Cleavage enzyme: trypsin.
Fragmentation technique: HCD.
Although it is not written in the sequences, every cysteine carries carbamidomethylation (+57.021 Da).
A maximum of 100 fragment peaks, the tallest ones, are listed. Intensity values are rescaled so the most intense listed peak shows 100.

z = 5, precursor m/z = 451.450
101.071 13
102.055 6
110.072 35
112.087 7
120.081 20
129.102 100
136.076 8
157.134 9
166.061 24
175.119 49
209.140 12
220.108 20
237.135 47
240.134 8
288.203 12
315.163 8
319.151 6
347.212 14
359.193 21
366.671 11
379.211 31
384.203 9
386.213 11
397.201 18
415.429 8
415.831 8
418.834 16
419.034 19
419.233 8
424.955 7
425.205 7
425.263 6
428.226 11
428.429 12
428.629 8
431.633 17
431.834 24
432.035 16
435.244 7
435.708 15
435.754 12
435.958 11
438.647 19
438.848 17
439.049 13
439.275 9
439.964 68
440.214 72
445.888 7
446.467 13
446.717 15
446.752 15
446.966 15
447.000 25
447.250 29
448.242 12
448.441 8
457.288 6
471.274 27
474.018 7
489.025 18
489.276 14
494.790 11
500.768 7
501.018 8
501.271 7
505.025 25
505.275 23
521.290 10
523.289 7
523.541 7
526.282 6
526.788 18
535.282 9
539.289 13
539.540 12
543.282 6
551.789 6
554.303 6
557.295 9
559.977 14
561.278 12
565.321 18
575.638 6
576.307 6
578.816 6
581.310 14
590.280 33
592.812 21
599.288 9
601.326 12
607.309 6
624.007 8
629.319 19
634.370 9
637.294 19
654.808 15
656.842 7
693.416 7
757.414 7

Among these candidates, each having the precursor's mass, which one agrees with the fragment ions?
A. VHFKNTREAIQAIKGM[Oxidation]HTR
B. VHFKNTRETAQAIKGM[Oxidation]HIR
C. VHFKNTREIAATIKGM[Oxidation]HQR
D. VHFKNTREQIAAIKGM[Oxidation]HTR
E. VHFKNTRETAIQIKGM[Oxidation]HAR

B, which is VHFKNTRETAQAIKGM[Oxidation]HIR. A count of matched b and y ions gives 6 for A, 16 for B, 5 for C, 7 for D and 7 for E.

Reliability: 0.90
Ion assignments: {"101.071": "imm(Q)", "102.055": "imm(E)", "110.072": "imm(H)", "112.087": "imm(R-NH3)", "120.081": "imm(F)", "175.119": "y1", "209.140": "a2", "237.135": "b2", "288.203": "y2", "315.163": "y5 2+", "347.212": "y6-CH4SO 2+", "379.211": "y6 2+", "384.203": "b3", "425.263": "y3", "431.633": "y18 5+", "431.834": "y18 5+ iso1", "432.035": "y18 5+ iso2", "435.754": "y7 2+", "438.647": "prec-CH4SO 5+", "438.848": "prec-CH4SO 5+ iso1", "439.049": "prec-CH4SO 5+ iso2", "439.275": "y8-CH4SO 2+", "471.274": "y8 2+", "526.788": "y9-NH3 2+", "557.295": "b9 2+", "565.321": "y5-CH4SO", "581.310": "y15 3+", "592.812": "b10 2+", "624.007": "y16 3+", "629.319": "y5", "656.842": "b11 2+", "693.416": "y6-CH4SO", "757.414": "y6"}